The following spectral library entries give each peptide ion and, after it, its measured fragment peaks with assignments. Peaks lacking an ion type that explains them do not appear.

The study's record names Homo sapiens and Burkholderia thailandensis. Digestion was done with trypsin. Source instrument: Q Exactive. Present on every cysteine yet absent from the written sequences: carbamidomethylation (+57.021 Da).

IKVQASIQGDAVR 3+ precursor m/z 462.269
[
101.07;0.263 "Q immonium"
158.09;0.052 "y1-NH3"
173.13;0.151 "int SI-CO"
175.12;0.301 "y1"
201.12;0.056 "int SI"
228.13;0.113 "int VQ"
242.15;0.050 "int IQ"
242.19;0.062 "b2"
244.09;0.051 "int GDA"
257.16;0.042 "y2-NH3"
274.19;0.114 "y2"
299.17;0.066 "int VQA"
314.16;0.205 "y6-H2O(2+)"
314.20;0.040 "b6(2+)"
323.17;0.032 "y6(2+)"
345.22;0.513 "y3"
386.20;0.034 "int VQAS"
460.25;0.134 "y4"
517.27;1.000 "y5"
540.35;0.039 "b5"
609.37;0.119 "b6-H2O"
628.30;0.362 "y6-NH3"
645.33;0.542 "y6"
722.46;0.037 "b7-H2O"
740.47;0.090 "b7"
758.41;0.050 "y7"
]
ID confidence: confident, 99%

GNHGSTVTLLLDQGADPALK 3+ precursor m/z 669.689
[
101.07;0.048 "Q immonium"
129.10;0.053 "y1-H2O"
130.09;0.046 "y1-NH3"
147.11;0.133 "y1"
169.10;0.095 "int PA"
187.14;0.050 "int TL-CO"
199.18;0.162 "int LL-CO"
201.12;0.045 "int TV"
215.14;0.065 "int TL"
227.18;0.123 "int LL"
229.12;0.075 "int LD"
244.09;0.081 "int DQ"
260.20;0.117 "y2"
282.18;0.073 "int PAL"
342.20;0.043 "int LLD"
357.18;0.034 "int LDQ"
368.67;0.055 "b8-H2O(2+)"
372.15;0.033 "int DQGA"
377.68;0.039 "b8(2+)"
391.21;0.067 "y8-H2O(2+)"
425.21;0.215 "b9-H2O(2+)"
428.29;1.000 "y4"
434.22;0.164 "b9(2+)"
481.76;0.067 "b10-H2O(2+)"
490.76;0.084 "b10(2+)"
536.22;0.035 "b6-H2O"
543.31;0.094 "y5"
554.23;0.040 "b6"
614.35;0.092 "y6"
635.29;0.042 "b7-H2O"
653.30;0.090 "b7"
671.37;0.492 "y7"
736.34;0.203 "b8-H2O"
754.35;0.181 "b8"
781.42;0.039 "y8-H2O"
782.41;0.174 "y8-NH3"
799.43;0.149 "y8"
839.44;0.038 "a9"
849.42;0.237 "b9-H2O"
867.43;0.446 "b9"
914.46;0.479 "y9"
962.50;0.055 "b10-H2O"
963.50;0.056 "b10-H2O iso1"
980.52;0.343 "b10"
1027.54;0.223 "y10"
1093.60;0.055 "b11"
1140.62;0.049 "y11"
1208.63;0.038 "b12"
]
ID confidence: confident, 99%

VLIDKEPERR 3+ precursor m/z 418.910
[
112.09;0.053 "R-NH3 immonium"
157.11;0.020 "y1-H2O"
166.11;0.039 "y2(2+)"
175.12;0.247 "y1"
185.16;0.603 "a2"
199.18;0.084 "int LI-CO"
213.16;0.178 "b2"
227.18;0.023 "int LI"
240.13;0.027 "int KE-H2O"
244.13;0.040 "int DK"
258.14;0.019 "int KE"
279.16;0.172 "y4(2+)"
313.21;0.020 "y2-H2O"
331.22;0.106 "y2"
334.68;0.033 "y5-H2O(2+)"
343.68;0.030 "y5(2+)"
348.19;0.059 "y8(3+)"
348.53;0.068 "y8(3+) iso1"
373.17;0.031 "int DKE"
383.20;0.031 "int PER"
385.89;0.094 "y9(3+)"
386.22;0.131 "y9(3+) iso1"
398.73;0.021 "y6-H2O(2+)"
399.22;0.053 "y6-NH3(2+)"
407.73;0.695 "y6(2+)"
456.73;0.039 "y7-NH3(2+)"
465.24;0.469 "y7(2+)"
484.24;0.020 "int KEPE"
486.26;0.044 "int IDKE"
512.78;0.056 "y8-H2O(2+)"
513.28;0.070 "y8-NH3(2+)"
521.79;1.000 "y8(2+)"
540.29;0.090 "y4-NH3"
557.32;0.141 "y4"
569.82;0.041 "y9-NH3(2+)"
578.33;0.499 "y9(2+)"
669.34;0.033 "y5-NH3"
686.36;0.024 "y5"
]
ID confidence: confident, 99%

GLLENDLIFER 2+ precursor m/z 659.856
[
120.08;1.000 "F immonium"
143.12;0.339 "a2"
171.11;0.273 "b2"
175.12;0.195 "y1"
284.20;0.145 "b3"
304.16;0.082 "y2"
374.24;0.310 "int LIF"
451.23;0.366 "y3"
564.32;0.204 "y4"
677.40;0.256 "y5"
792.42;0.176 "y6"
906.47;0.506 "y7"
1017.49;0.074 "y8-H2O"
1035.51;0.445 "y8"
1148.60;0.176 "y9"
]
ID confidence: confident, 99%

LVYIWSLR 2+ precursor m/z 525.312
[
136.08;0.335 "Y immonium"
158.09;0.018 "y1-NH3"
159.09;0.051 "W immonium"
173.13;0.015 "int SL-CO"
175.12;0.110 "y1"
185.16;0.811 "a2"
201.12;0.016 "int SL"
213.16;0.344 "b2"
235.14;0.024 "int VY-CO"
249.16;0.227 "int YI-CO"
263.14;0.020 "int VY"
271.18;0.026 "y2-NH3"
277.15;0.050 "int YI"
288.20;0.020 "y2"
358.21;0.022 "b3-H2O"
369.19;0.013 "int IWS-H2O"
375.23;0.095 "y3"
376.22;0.102 "b3"
387.20;0.010 "int IWS"
463.24;0.012 "int YIW"
544.29;0.046 "y4-NH3"
561.32;0.590 "y4"
674.40;0.271 "y5"
819.45;0.013 "y6-H2O"
820.44;0.019 "y6-NH3"
837.46;1.000 "y6"
936.53;0.087 "y7"
]
ID confidence: confident, 99%